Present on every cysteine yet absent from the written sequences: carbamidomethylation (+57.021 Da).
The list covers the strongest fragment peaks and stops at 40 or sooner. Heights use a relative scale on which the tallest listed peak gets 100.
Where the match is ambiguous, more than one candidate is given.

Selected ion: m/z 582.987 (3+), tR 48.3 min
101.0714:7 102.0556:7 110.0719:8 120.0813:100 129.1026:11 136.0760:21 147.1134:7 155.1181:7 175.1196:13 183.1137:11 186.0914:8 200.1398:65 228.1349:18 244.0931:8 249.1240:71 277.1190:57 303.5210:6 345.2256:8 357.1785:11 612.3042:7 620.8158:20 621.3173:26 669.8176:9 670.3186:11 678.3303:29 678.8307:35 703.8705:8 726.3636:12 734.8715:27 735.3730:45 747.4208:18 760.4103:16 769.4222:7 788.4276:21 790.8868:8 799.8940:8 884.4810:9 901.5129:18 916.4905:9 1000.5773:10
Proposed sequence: NILDQYVIGQEQAKK
Estimated confidence: highly likely, 90%
Modified residues: none
Share of listed intensity explained: 29%
Bonds covered: 6 of 14
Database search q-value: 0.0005
Observed mass: 1745.939 Da
Residues whose order the peaks leave open: N1-I2, D4-Y6, G9-K14
Ions assigned: 101.0714: Q immonium, 102.0556: E immonium, 129.1026: y1-H2O, 136.0760: Y immonium, 147.1134: y1, 200.1398: a2, 228.1349: b2, 357.1785: int. LDQ, 703.8705: y12^2+, 760.4103: y13^2+, 788.4276: y7, 884.4810: y8-NH3, 901.5129: y8, 1000.5773: y9

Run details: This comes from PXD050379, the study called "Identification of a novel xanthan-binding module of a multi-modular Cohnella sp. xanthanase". Sample: Cohnella sp. Sample conditions: strain: 56 VKM B-36720; genome: JAZDQE000000000; material: culture supernatant (secretome); extract: in-gel tryptic digest. Peptides were generated by digestion with trypsin. Spectra were recorded on Q Exactive HF using HCD fragmentation.